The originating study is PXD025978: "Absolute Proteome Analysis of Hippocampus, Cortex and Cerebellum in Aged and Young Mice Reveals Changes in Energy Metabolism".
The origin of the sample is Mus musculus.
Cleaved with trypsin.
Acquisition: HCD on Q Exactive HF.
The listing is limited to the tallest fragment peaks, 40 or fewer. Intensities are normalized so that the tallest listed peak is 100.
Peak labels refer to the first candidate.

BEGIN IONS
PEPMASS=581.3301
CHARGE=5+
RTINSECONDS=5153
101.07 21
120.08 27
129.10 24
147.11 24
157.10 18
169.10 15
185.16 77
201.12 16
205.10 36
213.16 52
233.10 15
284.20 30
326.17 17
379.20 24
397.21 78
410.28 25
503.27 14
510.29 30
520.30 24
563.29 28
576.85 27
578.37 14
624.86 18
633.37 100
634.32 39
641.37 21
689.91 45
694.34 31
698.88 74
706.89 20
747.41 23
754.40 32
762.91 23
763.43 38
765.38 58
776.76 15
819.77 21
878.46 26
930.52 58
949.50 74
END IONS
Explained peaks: 147.11 (y1), 520.30 (y9^2), 576.85 (y10^2), 641.37 (y11^2), 698.88 (y12^2), 762.91 (y13^2), 410.28 (b4), 578.37 (b6), 633.37 (b12^2), 689.91 (b13^2), 129.10 (y1-H2O), 201.12 (y2-NH3), 754.40 (y13-NH3^2), 101.07 (imm. Q)
Candidates, best first:
1. KPALPALSRTTELQDELSHLRSQIAK 90%
Mods: none
Theoretical neutral mass: 2901.6036 Da
Mass error: +3.6 ppm
Intensity explained: 35%
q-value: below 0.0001
Protein match: Mitochondrial fission regulator 1-like (Mtfr1l, Q9CWE0)
Location: 116-141
Measured neutral mass: 2901.614 Da